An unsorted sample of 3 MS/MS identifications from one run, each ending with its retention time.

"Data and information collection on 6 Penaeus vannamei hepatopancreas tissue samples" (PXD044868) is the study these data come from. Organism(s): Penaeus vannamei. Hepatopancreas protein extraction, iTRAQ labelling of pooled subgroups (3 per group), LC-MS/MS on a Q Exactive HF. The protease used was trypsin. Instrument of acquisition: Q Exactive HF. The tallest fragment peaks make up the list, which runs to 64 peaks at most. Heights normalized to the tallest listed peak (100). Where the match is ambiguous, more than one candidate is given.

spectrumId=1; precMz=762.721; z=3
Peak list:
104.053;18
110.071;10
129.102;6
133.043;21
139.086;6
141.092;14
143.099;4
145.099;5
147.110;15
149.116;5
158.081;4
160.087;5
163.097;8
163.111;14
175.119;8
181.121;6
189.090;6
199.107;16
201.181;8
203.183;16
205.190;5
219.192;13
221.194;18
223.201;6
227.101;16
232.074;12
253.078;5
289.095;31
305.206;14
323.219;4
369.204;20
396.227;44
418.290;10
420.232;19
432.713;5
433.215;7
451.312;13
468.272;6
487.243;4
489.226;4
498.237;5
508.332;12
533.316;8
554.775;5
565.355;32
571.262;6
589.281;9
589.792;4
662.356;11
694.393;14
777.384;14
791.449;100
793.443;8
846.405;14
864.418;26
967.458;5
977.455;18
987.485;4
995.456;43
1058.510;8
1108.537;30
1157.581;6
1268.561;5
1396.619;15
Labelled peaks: 451.312 -> y(1) +K[iTRAQ8plex] | 508.332 -> y(2) +G | 565.355 -> y(3) +G | 694.393 -> y(4) +E | 791.449 -> y(5) +P | 396.227 -> y(5) 2+ | 420.232 -> b(1) +[iTRAQ8plex]-D | 533.316 -> b(2) +I | 662.356 -> b(3) +E | 777.384 -> b(4) +D | 864.418 -> b(5) +S | 995.456 -> b(6) +M | 1108.537 -> b(7) +I | 1268.561 -> b(8) +C[Carbamidomethyl] | 1396.619 -> b(10) +AG | 846.405 -> b(5)-H2O | 967.458 -> a(6) | 227.101 -> internal PE | 232.074 -> internal C[Carbamidomethyl]A | 289.095 -> internal C[Carbamidomethyl]AG | 104.053 -> immonium M | 133.043 -> immonium C(cam) | 305.206 -> whole tag
Hits: {"[iTRAQ8plex]-DIEDSMIC[Carbamidomethyl]AGVPEGGK[iTRAQ8plex]": "99%"}
Retention time: 40.3 min

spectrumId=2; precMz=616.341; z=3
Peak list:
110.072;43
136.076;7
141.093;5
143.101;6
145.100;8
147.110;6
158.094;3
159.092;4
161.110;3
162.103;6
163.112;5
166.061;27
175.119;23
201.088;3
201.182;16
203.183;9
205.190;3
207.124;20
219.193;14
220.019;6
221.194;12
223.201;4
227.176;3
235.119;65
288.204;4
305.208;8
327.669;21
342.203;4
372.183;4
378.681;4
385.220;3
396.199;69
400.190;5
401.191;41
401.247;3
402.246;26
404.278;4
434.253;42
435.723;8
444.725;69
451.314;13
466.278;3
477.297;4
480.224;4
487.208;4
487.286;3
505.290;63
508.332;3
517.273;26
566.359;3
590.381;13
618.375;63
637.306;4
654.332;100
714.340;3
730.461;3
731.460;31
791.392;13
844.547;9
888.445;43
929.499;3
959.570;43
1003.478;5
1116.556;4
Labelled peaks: 175.119 -> y(1) +R | 288.204 -> y(2) +I | 402.246 -> y(3) +N | 517.273 -> y(4) +D | 654.332 -> y(5) +H | 327.669 -> y(5) 2+ | 791.392 -> y(6) +H | 396.199 -> y(6) 2+ | 888.445 -> y(7) +P | 444.725 -> y(7) 2+ | 1003.478 -> y(8) +D | 1116.556 -> y(9) +L | 434.253 -> b(1) +[iTRAQ8plex]-E | 505.290 -> b(2) +A | 618.375 -> b(3) +I | 731.460 -> b(4) +L | 844.547 -> b(5) +L | 959.570 -> b(6) +D | 158.094 -> y(1)-NH3 | 385.220 -> y(3)-NH3 | 637.306 -> y(5)-NH3 | 435.723 -> y(7)-H2O 2+ | 487.286 -> b(2)-H2O | 477.297 -> a(2) | 590.381 -> a(3) | 207.124 -> internal PH-CO | 227.176 -> internal IL | 235.119 -> internal PH | 342.203 -> internal LLD | 487.208 -> internal DPHH | 110.072 -> immonium H
Hits: {"[iTRAQ8plex]-EAILLDPHHDNIR": "99%"}
Retention time: 34.7 min

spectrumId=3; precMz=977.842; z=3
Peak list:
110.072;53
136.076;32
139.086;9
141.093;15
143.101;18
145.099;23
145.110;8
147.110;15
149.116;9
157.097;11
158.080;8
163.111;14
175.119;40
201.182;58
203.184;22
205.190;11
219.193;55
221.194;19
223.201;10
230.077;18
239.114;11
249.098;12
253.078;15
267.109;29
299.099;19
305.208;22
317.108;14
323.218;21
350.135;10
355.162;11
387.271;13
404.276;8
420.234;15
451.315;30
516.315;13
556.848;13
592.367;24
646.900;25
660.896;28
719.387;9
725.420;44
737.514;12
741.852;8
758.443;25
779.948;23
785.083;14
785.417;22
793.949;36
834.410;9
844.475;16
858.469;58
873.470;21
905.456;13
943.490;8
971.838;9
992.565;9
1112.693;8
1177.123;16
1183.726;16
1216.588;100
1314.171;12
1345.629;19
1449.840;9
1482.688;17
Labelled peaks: 175.119 -> y(1) +R | 387.271 -> y(3) +IV | 516.315 -> y(4) +E | 758.443 -> y(6) +LE | 873.470 -> y(7) +D | 1216.588 -> y(10) +PMD | 1345.629 -> y(11) +E | 1482.688 -> y(12) +H | 741.852 -> y(12) 2+ | 737.514 -> b(1) +[iTRAQ8plex]-K[iTRAQ8plex] | 1112.693 -> b(4) +EVF | 556.848 -> b(4) 2+ | 1183.726 -> b(5) +A | 592.367 -> b(5) 2+ | 660.896 -> b(6) 2+ +H | 1449.840 -> b(7) +E | 725.420 -> b(7) 2+ | 793.949 -> b(8) 2+ +H | 858.469 -> b(9) 2+ +E | 971.838 -> p-H2O 3+ | 239.114 -> internal HE-CO | 249.098 -> internal HE-H2O | 267.109 -> internal HE | 110.072 -> immonium H
Hits: {"[iTRAQ8plex]-K[iTRAQ8plex]EVFAHEHEPMDDLEEIVR": "99%"}
Retention time: 42.9 min